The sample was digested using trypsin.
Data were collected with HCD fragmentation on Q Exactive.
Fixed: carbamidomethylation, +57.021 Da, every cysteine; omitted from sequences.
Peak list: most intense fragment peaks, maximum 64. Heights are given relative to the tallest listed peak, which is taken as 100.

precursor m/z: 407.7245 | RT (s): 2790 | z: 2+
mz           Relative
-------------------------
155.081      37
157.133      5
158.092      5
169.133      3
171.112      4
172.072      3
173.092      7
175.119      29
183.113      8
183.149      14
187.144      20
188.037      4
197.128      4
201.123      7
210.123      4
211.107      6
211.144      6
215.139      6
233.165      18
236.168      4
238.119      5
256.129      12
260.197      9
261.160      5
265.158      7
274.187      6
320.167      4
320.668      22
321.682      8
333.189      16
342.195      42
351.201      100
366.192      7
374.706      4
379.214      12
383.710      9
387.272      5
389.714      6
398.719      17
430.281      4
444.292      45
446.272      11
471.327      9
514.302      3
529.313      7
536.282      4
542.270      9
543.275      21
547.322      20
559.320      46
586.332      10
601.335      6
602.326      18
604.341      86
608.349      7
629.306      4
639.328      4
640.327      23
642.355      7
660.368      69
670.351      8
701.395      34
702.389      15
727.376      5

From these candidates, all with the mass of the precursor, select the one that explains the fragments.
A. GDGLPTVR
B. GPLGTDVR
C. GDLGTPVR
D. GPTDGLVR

Candidate D.

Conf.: near certain
Peaks accounted for: 175.119 -> y1, 274.187 -> y2, 387.272 -> y3, 444.292 -> y4, 559.320 -> y5, 660.368 -> y6, 379.214 -> y7(2+), 155.081 -> b2, 256.129 -> b3, 640.327 -> b7, 158.092 -> y1-NH3, 642.355 -> y6-H2O, 321.682 -> y6-H2O(2+), 238.119 -> b3-H2O, 398.719 -> p-H2O(2+)